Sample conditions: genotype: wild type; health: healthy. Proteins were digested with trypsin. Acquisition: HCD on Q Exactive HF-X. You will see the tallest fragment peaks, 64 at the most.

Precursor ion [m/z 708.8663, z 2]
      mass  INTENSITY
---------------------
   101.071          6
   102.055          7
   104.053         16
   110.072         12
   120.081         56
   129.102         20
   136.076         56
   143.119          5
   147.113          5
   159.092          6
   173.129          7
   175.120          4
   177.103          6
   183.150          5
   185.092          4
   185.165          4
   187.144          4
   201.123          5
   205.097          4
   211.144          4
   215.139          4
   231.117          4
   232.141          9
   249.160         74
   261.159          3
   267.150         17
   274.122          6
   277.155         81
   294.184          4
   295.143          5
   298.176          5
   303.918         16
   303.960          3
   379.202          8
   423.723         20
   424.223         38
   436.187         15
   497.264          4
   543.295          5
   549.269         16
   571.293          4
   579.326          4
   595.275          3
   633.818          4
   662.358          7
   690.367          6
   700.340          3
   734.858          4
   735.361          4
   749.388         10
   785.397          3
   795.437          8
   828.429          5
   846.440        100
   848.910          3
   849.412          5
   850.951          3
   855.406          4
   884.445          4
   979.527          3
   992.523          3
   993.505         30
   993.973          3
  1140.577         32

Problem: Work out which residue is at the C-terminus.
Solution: Residue: lysine (K).

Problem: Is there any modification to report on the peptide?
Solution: Yes. To report: carbamidomethylation on C9.

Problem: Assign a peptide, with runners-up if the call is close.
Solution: {"YLFFPSILC(cam)EK": 0.99}

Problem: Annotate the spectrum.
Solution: imm E (102.055) | imm F (120.081) | y1-H2O (129.102) | imm Y (136.076) | y1 (147.113) | internal SI-CO (173.129) | internal PS (185.092) | internal SI (201.123) | a2 (249.160) | internal LF (261.159) | internal FF-CO (267.150) | internal LC(cam) (274.122) | b2 (277.155) | internal FF (295.143) | internal PSI (298.176) | y7++ (423.723) | b3 (424.223) | y3 (436.187) | a4 (543.295) | y4 (549.269) | b4 (571.293) | y5 (662.358) | y6 (749.388) | y7-H2O (828.429) | y7 (846.440) | y8 (993.505) | y9 (1140.577)

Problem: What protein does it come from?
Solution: Group 10 secretory phospholipase A2 (Pla2g10, Q9QXX3), residues 135 to 145.

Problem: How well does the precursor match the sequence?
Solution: We calculate m/z 708.8652, so the error is +1.5 ppm.

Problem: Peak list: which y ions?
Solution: y1, y3, y4, y5, y6, y7, y8 and y9.